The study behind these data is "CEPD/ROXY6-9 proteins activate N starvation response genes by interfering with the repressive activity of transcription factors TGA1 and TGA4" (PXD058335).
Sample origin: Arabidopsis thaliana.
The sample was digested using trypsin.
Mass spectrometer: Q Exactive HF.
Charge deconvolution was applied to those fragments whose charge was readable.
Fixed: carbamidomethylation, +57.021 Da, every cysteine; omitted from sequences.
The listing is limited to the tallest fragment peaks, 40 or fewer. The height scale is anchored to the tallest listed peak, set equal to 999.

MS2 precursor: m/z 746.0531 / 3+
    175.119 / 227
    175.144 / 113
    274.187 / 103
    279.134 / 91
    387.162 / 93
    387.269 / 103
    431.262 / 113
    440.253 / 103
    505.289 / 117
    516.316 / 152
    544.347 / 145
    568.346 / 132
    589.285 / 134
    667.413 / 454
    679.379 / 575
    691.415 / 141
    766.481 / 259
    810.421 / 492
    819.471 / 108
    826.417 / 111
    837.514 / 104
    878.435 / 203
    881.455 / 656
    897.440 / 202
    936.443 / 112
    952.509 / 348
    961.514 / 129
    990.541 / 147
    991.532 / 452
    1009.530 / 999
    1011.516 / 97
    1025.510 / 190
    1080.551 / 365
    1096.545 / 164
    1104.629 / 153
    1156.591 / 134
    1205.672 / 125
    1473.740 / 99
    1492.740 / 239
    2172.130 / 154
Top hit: KVSGPVVVADGM(+15.99)AGAAMYELVR
Probability correct: 99%
Mods: oxidation on M12
Chemical formula: C97H162N26O30S2
Theoretical neutral mass: 2235.1392 Da
Mass error: -0.8 ppm
Matched intensity: 59%
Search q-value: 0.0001
Source protein: V-type proton ATPase catalytic subunit A (VHA-A, O23654)
Residues: 26-47
Taxon: Arabidopsis thaliana
Neutral mass: 2235.137 Da
Order not fixed by the main ion series: K1-V6, D10-G11
Annotation:
175.119  y1 +R
274.187  y2 +V
387.269  y3 +L
516.316  y4 +E
679.379  y5 +Y
810.421  y6 +M
881.455  y7 +A
952.509  y8 +A
1009.530  y9 +G
1080.551  y10 +A
568.346  b6
667.413  b7 +V
766.481  b8 +V
837.514  b9 +A
505.289  b11^2 +DG
1156.591  b12 +M(+15.99)